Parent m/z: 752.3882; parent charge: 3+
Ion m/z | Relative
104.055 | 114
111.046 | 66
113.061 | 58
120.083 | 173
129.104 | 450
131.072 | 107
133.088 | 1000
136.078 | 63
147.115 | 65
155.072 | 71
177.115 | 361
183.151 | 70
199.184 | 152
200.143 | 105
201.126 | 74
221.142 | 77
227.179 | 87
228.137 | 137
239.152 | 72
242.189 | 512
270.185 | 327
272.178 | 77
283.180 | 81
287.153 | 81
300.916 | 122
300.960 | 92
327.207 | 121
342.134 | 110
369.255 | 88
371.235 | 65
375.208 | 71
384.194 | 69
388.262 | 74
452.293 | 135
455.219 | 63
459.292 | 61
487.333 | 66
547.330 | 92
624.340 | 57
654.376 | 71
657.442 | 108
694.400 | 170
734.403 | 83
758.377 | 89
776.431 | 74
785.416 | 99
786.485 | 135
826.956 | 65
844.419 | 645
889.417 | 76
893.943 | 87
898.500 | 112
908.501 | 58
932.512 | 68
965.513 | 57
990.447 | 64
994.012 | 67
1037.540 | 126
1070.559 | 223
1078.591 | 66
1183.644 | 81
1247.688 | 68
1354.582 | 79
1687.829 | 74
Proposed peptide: EMDKPFLM[Oxidation]PIEDVFTITGR [0.50]; else EM[Oxidation]DKPFLMPIEDVFTITGR [0.40]
Protein: Elongation factor Tu (tuf, A0AAW9K4R7)
Position in protein: 206-224
Taxon: Carnobacterium maltaromaticum
Neutral mass: 2254.143 Da
Explained peaks (best match): 120.083 = imm(F), 694.400 = y6, 1037.540 = y9, 104.055 = imm(M), 547.330 = y5, 1247.688 = y11, 908.501 = y8, 624.340 = y11++

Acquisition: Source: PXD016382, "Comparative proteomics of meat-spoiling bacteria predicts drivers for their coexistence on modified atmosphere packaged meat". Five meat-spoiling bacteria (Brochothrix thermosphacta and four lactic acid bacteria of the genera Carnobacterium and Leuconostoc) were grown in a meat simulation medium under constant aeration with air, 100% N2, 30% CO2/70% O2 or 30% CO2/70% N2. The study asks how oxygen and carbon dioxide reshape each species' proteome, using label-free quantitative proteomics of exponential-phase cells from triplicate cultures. Conditions of this sample: material: bacterial cells; medium: meat simulation medium; time: exponential growth phase. Digestion of the proteins employed trypsin. Instrument: Q Exactive HF-X, HCD.